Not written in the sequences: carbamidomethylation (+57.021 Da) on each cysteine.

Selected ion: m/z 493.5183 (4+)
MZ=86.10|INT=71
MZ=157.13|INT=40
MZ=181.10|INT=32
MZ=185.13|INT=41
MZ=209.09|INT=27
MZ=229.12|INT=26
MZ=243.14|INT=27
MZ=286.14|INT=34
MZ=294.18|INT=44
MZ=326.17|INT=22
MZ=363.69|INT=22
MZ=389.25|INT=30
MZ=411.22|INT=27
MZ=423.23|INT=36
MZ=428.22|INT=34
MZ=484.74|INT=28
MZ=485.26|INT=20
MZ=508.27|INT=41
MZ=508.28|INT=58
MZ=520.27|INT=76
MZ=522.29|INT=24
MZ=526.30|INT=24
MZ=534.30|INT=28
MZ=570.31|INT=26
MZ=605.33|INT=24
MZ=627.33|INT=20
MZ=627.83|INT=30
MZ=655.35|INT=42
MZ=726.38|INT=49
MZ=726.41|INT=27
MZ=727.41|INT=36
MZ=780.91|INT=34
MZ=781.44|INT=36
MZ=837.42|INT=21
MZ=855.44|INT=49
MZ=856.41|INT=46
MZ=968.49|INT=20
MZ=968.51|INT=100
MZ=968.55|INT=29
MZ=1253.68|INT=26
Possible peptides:
1. AIEPPPLDAVIEAEHTLR (prob. 0.90)
Modifications: none
Theoretical neutral mass: 1970.0473 Da
Intensity explained: 61%
Bond coverage: 11 of 17
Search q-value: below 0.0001
Protein match: ATP-dependent RNA helicase A (DHX9, Q08211)
Species: Homo sapiens
Fragment assignments: 389.25 [y3]; 655.35 [y5]; 726.38 [y6]; 363.69 [y6^2]; 855.44 [y7]; 428.22 [y7^2]; 968.51 [y8]; 534.30 [y9^2]; 627.33 [y11^2]; 780.91 [y14^2]; 185.13 [b2]; 411.22 [b4]; 508.28 [b5]; 605.33 [b6]; 837.42 [y7-H2O]; 157.13 [a2]; 229.12 [int LD]; 286.14 [int DAV]; 326.17 [int PLD]; 520.27 [int PPPLD]; 86.10 [imm(L/I)]; 627.83 [y11^2 13C]

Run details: The analysed material came from Homo sapiens. Shotgun proteome profiling of a human induced pluripotent stem cell line using a long monolithic silica C18 column without prefractionation. Replicate injections were measured to build a protein database; no experimental comparison is designed. Sample conditions: material: induced pluripotent stem cells; strain: 32R1-P32. Proteins were digested with trypsin. MS/MS acquired on TripleTOF 5600.